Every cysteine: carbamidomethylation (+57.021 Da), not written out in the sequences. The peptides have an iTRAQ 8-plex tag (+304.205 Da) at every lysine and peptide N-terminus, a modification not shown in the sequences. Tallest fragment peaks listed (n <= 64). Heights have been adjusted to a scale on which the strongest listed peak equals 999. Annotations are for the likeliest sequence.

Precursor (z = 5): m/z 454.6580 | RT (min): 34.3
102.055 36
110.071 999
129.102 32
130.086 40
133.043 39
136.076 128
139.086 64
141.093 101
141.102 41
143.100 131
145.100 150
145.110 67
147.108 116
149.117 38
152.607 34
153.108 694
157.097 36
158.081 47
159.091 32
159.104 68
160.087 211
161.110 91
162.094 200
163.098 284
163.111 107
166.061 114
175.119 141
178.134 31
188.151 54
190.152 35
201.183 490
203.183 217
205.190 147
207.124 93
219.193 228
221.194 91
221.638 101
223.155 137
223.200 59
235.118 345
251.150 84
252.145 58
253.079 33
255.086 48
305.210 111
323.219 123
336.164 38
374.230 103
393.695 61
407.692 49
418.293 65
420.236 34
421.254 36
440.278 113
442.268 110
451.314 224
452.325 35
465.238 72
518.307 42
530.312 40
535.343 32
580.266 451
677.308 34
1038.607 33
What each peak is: y1 = 451.314; y6(2+) = 530.312; b1 = 465.238; b2 = 580.266; b4(2+) = 407.692; int(HIGL) = 421.254; int(PHIGL) = 518.307; imm(E) = 102.055; imm(H) = 110.071; imm(C(cam)) = 133.043; whole tag = 305.210
Match: CDPHIGLLHR(me2)GTEK (35%)
Neutral mass: 2268.254 Da

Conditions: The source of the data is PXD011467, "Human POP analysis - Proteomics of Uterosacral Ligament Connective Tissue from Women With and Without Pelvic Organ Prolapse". The sample is from Homo sapiens. Sample conditions: material: uterosacral ligament connective tissue. Enzyme used for proteolysis: trypsin. Measurements were performed with Q Exactive as the instrument.